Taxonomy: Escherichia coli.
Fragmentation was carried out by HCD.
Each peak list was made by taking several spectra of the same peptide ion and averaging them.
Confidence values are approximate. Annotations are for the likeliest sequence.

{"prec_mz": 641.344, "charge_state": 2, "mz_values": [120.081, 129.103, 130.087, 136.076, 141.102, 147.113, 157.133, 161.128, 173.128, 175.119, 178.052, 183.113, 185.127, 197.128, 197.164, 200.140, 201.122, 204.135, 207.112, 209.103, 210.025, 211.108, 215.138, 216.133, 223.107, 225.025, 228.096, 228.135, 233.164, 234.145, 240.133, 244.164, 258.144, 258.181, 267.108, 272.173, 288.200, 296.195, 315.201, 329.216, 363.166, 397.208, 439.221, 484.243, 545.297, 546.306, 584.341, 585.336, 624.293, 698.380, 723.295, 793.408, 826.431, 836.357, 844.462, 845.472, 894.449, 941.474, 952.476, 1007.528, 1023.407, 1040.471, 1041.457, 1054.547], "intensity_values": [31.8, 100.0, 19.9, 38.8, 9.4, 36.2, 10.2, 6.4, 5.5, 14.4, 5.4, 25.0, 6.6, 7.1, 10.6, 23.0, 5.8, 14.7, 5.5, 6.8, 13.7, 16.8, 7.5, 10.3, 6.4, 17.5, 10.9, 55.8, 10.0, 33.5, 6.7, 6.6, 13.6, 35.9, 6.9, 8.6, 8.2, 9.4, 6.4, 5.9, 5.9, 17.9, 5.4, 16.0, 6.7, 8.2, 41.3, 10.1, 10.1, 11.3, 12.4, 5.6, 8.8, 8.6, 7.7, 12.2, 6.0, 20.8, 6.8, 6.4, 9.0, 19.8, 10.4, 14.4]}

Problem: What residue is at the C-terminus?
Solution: Lysine (K).

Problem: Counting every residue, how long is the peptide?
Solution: Number of residues: 12.

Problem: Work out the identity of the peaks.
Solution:
ion	m/z
y1 +K[+14.0157]	161.128
y2 +P	258.181
y3 +A	329.216
y6 +PGT	584.341
y7 +N	698.380
y8 +Q	826.431
y9 +D	941.474
y10 +I	1054.547
b2 +LN	228.135
b2-NH3	211.108
b4-NH3	439.221
a2	200.140
y6 isotope	585.336

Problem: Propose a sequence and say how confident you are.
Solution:
1) LNIDQNPGTAPK[+14.0157] (almost certain)

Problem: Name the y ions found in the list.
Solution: y1, y2, y3, y6, y7, y8, y9 and y10.

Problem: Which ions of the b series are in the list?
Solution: b2.

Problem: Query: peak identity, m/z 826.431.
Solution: That peak, m/z 826.431, is y8: the last 8 residues (QNPGTAPK), charge 1+.